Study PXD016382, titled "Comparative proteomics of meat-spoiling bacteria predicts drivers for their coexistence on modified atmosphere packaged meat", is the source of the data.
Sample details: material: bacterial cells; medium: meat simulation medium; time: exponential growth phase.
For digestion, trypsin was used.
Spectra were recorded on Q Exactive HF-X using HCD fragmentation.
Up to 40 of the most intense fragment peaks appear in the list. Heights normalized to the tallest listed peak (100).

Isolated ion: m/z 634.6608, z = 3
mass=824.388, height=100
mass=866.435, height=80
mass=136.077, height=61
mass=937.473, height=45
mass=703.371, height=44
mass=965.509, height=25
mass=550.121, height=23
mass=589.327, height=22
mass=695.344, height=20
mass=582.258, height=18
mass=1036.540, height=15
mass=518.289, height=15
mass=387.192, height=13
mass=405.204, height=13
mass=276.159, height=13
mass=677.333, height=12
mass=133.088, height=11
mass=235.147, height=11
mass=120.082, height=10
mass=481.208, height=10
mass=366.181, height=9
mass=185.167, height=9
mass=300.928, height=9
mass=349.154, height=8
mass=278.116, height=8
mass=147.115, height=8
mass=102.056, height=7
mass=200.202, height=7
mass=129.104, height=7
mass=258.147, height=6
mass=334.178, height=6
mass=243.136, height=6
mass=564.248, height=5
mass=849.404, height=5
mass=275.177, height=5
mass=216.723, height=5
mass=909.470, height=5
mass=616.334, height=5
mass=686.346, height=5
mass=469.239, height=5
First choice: DIHDTLEIVYNALEEK (confidence 0.99)
Mods: none; Monoisotopic mass: 1900.9418 Da; Precursor error: +9.8 ppm; Explained intensity: 84%; Bonds covered: 13 of 15; Species: Leuconostoc gelidum; Neutral mass: 1900.961 Da; Order not shown by the fragments: D1-H3
Labelled peaks:
147.115: y1
276.159: y2
405.204: y3
518.289: y4
589.327: y5
703.371: y6
866.435: y7
965.509: y8
366.181: b3
481.208: b4
582.258: b5
695.344: b6
824.388: b7
937.473: b8
469.239: b8^2
1036.540: b9
129.104: y1-H2O
258.147: y2-H2O
387.192: y3-H2O
686.346: y6-NH3
849.404: y7-NH3
564.248: b5-H2O
677.333: b6-H2O
243.136: int. LE
278.116: int. YN
349.154: int. YNA
102.056: imm E
136.077: imm Y